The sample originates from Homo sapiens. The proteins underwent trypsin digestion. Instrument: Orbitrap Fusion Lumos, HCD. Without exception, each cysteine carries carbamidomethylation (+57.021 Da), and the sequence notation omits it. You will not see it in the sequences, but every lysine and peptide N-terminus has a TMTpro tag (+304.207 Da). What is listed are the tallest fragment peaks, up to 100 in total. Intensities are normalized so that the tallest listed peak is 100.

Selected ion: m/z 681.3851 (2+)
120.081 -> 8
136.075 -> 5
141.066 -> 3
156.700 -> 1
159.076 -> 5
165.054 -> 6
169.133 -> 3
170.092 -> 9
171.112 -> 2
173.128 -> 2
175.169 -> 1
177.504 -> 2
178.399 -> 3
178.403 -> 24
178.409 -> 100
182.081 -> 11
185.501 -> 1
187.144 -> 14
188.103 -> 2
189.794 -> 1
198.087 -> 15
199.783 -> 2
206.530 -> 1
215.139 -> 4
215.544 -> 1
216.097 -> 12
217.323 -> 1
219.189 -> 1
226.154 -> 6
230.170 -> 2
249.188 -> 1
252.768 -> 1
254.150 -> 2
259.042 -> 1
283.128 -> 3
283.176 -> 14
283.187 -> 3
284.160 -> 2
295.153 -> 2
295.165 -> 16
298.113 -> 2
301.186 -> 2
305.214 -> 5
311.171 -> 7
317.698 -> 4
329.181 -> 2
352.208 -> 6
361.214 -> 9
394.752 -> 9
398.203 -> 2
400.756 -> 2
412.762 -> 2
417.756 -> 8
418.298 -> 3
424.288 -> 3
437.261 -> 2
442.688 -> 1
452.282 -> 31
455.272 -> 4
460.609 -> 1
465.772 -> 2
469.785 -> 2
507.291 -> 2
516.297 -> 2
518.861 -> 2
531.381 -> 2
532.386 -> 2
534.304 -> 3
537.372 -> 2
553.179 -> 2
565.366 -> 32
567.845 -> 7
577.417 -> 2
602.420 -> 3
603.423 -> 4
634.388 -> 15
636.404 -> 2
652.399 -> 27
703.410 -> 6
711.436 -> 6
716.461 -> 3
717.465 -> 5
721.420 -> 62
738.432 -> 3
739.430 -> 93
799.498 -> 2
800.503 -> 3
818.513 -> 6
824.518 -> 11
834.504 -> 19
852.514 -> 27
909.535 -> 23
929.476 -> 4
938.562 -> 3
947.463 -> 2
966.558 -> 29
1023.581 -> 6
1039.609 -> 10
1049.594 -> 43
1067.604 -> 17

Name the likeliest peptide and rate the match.
FLSSIGGTLY
Reliability: near certain
Other possibilities: -

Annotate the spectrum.
mz,ion
182.081,y1
295.165,y2
452.282,b1
565.366,b2
652.399,b3
739.430,b4
852.514,b5
909.535,b6
966.558,b7
1067.604,b8
634.388,b3-H2O
721.420,b4-H2O
834.504,b5-H2O
1049.594,b8-H2O
424.288,a1
537.372,a2
711.436,a4
824.518,a5
938.562,a7
1039.609,a8
141.066,internal GT-H2O
159.076,internal GT
171.112,internal IG
187.144,internal TL-CO
198.087,internal GGT-H2O
215.139,internal TL
216.097,internal GGT
329.181,internal IGGT
120.081,imm. F
136.075,imm. Y
305.214,whole tag

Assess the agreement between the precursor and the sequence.
Taking 681.3854 as the calculated m/z, the error equals -0.5 ppm.

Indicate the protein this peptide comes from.
S1 RNA-binding domain-containing protein 1 (SRBD1, Q8N5C6), residues 839 to 848.

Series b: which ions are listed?
b1, b2, b3, b4, b5, b6, b7 and b8.

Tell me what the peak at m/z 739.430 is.
The peak at m/z 739.430 is b4: the first 4 residues (FLSS), charge 1+.